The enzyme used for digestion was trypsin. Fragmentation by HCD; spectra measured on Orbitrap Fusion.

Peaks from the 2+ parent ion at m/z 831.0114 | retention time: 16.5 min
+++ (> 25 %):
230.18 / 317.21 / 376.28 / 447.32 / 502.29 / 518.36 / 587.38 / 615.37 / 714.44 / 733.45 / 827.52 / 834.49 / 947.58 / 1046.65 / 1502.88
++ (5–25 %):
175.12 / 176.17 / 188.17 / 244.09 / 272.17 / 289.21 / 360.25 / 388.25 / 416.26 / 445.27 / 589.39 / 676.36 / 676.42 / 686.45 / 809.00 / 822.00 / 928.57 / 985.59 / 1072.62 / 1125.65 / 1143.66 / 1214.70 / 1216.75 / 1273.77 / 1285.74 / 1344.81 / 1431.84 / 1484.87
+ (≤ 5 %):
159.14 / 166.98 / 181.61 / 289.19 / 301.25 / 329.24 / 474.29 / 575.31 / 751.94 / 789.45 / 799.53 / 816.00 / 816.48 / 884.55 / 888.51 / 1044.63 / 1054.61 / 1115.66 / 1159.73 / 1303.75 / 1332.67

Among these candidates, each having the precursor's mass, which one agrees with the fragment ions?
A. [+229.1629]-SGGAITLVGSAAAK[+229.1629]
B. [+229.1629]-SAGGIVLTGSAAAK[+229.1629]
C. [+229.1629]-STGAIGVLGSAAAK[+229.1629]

Choose B, [+229.1629]-SAGGIVLTGSAAAK[+229.1629]. Matched b and y ions stand at 18 for A, 27 for B and 14 for C.

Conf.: very strong, 99%
Identified fragments: 289.21 [a1], 317.21 [b1], 360.25 [a2], 376.28 [y1], 388.25 [b2], 445.27 [b3], 447.32 [y2], 474.29 [y8^2+], 502.29 [b4], 518.36 [y3], 587.38 [a5], 589.39 [y4], 615.37 [b5], 676.42 [y5], 686.45 [a6], 714.44 [b6], 733.45 [y6], 799.53 [a7], 816.48 [y7-H2O], 822.00 [prec-H2O^2+], 827.52 [b7], 834.49 [y7], 928.57 [b8], 947.58 [y8], 985.59 [b9], 1044.63 [a10], 1046.65 [y9], 1054.61 [b10-H2O], 1072.62 [b10], 1125.65 [b11-H2O], 1143.66 [b11], 1159.73 [y10], 1214.70 [b12], 1216.75 [y11], 1273.77 [y12], 1285.74 [b13], 1344.81 [y13]